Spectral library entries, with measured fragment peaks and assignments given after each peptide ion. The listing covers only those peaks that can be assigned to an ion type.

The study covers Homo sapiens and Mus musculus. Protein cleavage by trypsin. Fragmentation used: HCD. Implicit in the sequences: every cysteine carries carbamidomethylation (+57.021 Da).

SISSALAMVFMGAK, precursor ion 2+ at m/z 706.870
173.129=999 (a2)
201.124=688 (b2)
120.081=582 (imm. F)
854.427=274 (y8)
147.113=222 (y1)
967.513=182 (y9)
129.103=168 (y1-H2O)
553.279=167 (y5)
783.389=156 (y7)
1212.602=152 (y12)
228.098=130 (internal-SSA-H2O)
406.212=119 (y4)
130.086=104 (y1-NH3)
652.351=100 (y6)
357.176=96 (b4-H2O)
428.216=85 (b5-H2O)
275.172=83 (y3)
1038.541=80 (y10)
270.146=78 (b3-H2O)
288.155=70 (b3)
183.113=65 (b2-H2O)
246.109=64 (internal-SSA)
200.140=61 (y2-H2O)
104.053=61 (imm. M)
272.162=54 (internal-SAL)
1125.585=52 (y11)
254.150=52 (internal-SAL-H2O)
541.302=40 (b6-H2O)
Posterior probability: 99%

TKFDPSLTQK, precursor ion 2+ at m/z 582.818
129.103=999 (y1-H2O)
673.389=363 (y6)
935.484=253 (y8)
230.150=216 (b2)
376.220=104 (y3)
147.113=85 (y1)
492.246=76 (b4)
212.140=72 (b2-H2O)
788.414=71 (y7)
532.291=57 (y9++)
130.087=53 (y1-NH3)
275.170=45 (y2)
258.148=38 (y2-NH3)
359.208=34 (b3-H2O)
101.072=34 (imm. Q)
257.160=34 (y2-H2O)
120.081=32 (imm. F)
655.382=30 (y6-H2O)
230.115=26 (internal-TQ)
215.140=19 (internal-LT)
771.409=19 (b7-H2O)
157.098=18 (internal-PS-CO)
201.125=18 (internal-SL)
213.125=17 (b2-NH3)
185.093=17 (internal-PS)
183.114=14 (internal-SL-H2O)
197.130=14 (internal-LT-H2O)
212.104=12 (internal-TQ-H2O)
Posterior probability: 99%

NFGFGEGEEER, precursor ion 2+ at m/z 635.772
120.081=999 (imm. F)
1009.426=682 (y9)
234.123=662 (a2)
175.119=446 (y1)
262.118=395 (b2)
805.329=383 (y7)
619.271=211 (y5)
952.402=194 (y8)
319.140=193 (b3)
102.055=115 (imm. E)
304.163=114 (y2)
245.093=89 (b2-NH3)
433.201=89 (y3)
Posterior probability: 99%

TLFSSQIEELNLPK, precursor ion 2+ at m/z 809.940
120.081=999 (imm. F)
187.144=742 (a2)
215.139=593 (b2)
244.166=369 (y2)
129.103=215 (y1-H2O)
101.071=198 (imm. Q)
147.113=195 (y1)
955.546=139 (y8)
130.087=122 (y1-NH3)
1257.665=112 (y11)
197.129=86 (b2-H2O)
102.055=81 (imm. E)
1170.638=78 (y10)
362.208=75 (b3)
471.293=75 (y4)
357.249=60 (y3)
226.156=58 (y2-H2O)
329.183=56 (internal-SQI)
584.378=52 (y5)
713.418=51 (y6)
1404.740=51 (y12)
344.197=47 (b3-H2O)
Posterior probability: 99%

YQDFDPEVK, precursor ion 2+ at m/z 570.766
136.076=999 (imm. Y)
472.278=352 (y4)
129.102=203 (y1-H2O)
227.103=143 (internal-PE)
849.403=132 (y7)
120.081=129 (imm. F)
246.181=129 (y2)
147.113=110 (y1)
292.131=78 (b2)
326.172=69 (internal-PEV)
275.102=58 (b2-NH3)
130.087=57 (y1-NH3)
960.428=40 (y8-NH3)
734.377=38 (y6)
244.094=35 (internal-QD)
199.108=35 (internal-PE-CO)
102.055=32 (imm. E)
101.072=25 (imm. Q)
407.157=25 (b3)
977.455=19 (y8)
480.730=18 (y8-H2O++ iso1)
480.225=18 (y8-H2O++)
342.128=16 (internal-DPE)
Posterior probability: 99%